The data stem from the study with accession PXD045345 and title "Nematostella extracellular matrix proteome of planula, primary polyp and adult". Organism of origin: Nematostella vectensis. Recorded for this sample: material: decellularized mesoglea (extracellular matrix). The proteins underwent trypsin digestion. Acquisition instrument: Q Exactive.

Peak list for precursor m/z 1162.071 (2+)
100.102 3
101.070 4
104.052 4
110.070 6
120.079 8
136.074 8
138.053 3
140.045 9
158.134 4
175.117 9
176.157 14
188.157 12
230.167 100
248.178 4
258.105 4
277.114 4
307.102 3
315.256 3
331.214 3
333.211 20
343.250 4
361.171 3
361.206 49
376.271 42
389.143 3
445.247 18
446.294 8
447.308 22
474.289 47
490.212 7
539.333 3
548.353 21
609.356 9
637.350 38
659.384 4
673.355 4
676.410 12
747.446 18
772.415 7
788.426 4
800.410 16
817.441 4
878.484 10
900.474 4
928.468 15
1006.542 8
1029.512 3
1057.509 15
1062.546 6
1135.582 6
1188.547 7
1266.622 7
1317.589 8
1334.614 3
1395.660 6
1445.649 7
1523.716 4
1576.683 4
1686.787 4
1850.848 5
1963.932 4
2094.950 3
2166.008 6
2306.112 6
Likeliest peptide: [TMT6plex]-MLYYQEMEQMAQTAK[TMT6plex]
Estimated confidence: 0.99
Mods: a TMT 6/10/11-plex tag on the N-terminus and a TMT 6/10/11-plex tag on K15
Chemical formula: C96[13C]8H165N21[15N]2O30S3
Calculated monoisotopic mass: 2322.1464 Da
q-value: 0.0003
Organism: Nematostella vectensis
Fragment ions:
101.070,immonium Q
104.052,immonium M
136.074,immonium Y
230.167,cleaved tag
258.105,int QE
333.211,a1+
361.206,b1+
376.271,y1+
389.143,int QEM
446.294,a2+
447.308,y2+
474.289,b2+
548.353,y3+
609.356,a3+
637.350,b3+
659.384,y4-NH3+
676.410,y4+
747.446,y5+
772.415,a4+
800.410,b4+
878.484,y6+
900.474,a5+
928.468,b5+
1006.542,y7+
1029.512,a6+
1057.509,b6+
1135.582,y8+
1188.547,b7+
1266.622,y9+
1317.589,b8+
1395.660,y10+
1445.649,b9+
1523.716,y11+
1576.683,b10+
1686.787,y12+